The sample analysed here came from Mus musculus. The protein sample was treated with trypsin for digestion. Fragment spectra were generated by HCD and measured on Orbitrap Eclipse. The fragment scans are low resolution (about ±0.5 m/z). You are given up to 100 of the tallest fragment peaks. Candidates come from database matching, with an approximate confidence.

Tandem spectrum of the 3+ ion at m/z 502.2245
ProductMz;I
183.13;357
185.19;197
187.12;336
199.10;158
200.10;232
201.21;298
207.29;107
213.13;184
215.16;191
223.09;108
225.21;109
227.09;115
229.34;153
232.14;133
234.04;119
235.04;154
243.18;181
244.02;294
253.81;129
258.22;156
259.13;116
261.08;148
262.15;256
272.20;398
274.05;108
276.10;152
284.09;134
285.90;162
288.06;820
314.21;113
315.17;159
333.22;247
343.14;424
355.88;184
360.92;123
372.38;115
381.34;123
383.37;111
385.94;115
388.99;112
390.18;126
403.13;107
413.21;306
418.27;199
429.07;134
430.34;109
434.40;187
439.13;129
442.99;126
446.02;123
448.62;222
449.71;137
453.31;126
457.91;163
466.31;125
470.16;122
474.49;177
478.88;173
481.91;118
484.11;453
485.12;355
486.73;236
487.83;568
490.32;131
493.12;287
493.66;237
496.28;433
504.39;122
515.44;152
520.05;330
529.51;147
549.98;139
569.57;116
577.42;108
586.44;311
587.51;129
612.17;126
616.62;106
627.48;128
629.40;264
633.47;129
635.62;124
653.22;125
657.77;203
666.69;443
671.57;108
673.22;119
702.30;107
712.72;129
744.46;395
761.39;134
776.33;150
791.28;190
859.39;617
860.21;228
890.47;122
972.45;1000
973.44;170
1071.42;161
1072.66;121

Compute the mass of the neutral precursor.
Neutral mass: 1503.652 Da; formula: (m/z − 1.00728) × 3.

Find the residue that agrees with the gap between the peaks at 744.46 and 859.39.
The interval measures 114.93 and matches aspartate (D), residue mass 115.03.

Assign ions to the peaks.
| m/z | ion |
|---|---|
| 413.21 | y3 |
| 629.40 | y5 |
| 744.46 | y6 |
| 859.39 | y7 |
| 972.45 | y8 |
| 486.73 | y8++ |
| 666.69 | y11++ |
| 702.30 | y12++ |
| 333.22 | b3 |
| 761.39 | b7 |
| 381.34 | b7++ |
| 258.22 | y2-H2O |
| 496.28 | prec-H2O+++ |
| 860.21 | y7 isotope |
| 973.44 | y8 isotope |

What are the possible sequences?
TAC[+57.0215]TVLDDSEHEK [0.99]

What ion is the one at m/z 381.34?
m/z 381.34 is identified as b7++, representing the first 7 residues (TACTVLD), charge 2+.

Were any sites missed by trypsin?
Missed cleavages: none.

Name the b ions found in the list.
b3 and b7.